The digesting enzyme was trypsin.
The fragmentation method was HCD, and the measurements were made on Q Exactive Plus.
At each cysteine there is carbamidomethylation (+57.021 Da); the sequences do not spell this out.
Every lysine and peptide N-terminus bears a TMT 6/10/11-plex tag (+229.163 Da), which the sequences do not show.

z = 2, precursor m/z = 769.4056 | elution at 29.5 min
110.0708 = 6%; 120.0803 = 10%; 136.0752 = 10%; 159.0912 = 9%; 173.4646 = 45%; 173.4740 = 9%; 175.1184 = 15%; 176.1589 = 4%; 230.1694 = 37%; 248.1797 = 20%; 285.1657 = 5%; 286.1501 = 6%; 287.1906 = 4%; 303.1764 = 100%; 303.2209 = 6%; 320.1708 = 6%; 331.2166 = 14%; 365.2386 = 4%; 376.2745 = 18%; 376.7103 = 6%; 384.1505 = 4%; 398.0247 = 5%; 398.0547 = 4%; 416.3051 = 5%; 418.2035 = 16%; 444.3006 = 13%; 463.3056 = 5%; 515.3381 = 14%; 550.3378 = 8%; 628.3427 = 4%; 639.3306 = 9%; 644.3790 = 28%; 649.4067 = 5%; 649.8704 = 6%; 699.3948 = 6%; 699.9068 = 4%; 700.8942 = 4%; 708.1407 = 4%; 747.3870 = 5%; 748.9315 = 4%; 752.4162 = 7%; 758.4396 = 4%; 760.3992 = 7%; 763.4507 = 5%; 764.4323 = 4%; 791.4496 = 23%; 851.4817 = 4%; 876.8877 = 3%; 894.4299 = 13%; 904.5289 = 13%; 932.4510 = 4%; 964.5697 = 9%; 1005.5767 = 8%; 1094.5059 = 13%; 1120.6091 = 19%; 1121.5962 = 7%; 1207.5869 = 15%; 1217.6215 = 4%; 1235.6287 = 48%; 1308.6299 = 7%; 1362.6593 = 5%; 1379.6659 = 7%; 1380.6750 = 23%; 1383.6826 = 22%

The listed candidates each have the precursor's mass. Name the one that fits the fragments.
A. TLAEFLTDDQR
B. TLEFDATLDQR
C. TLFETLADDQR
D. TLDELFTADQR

TLAEFLTDDQR, option A.

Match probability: 99%
Ion assignments:
120.0803 → imm. F
175.1184 → y1
230.1694 → intact tag
285.1657 → y2-H2O
286.1501 → y2-NH3
303.1764 → y2
303.2209 → a1
331.2166 → b1
416.3051 → a2
418.2035 → y3
444.3006 → b2
515.3381 → b3
644.3790 → b4
760.3992 → prec-H2O++
763.4507 → a5
791.4496 → b5
894.4299 → y7
904.5289 → b6
1005.5767 → b7
1094.5059 → y9
1120.6091 → b8
1207.5869 → y10
1217.6215 → b9-H2O
1235.6287 → b9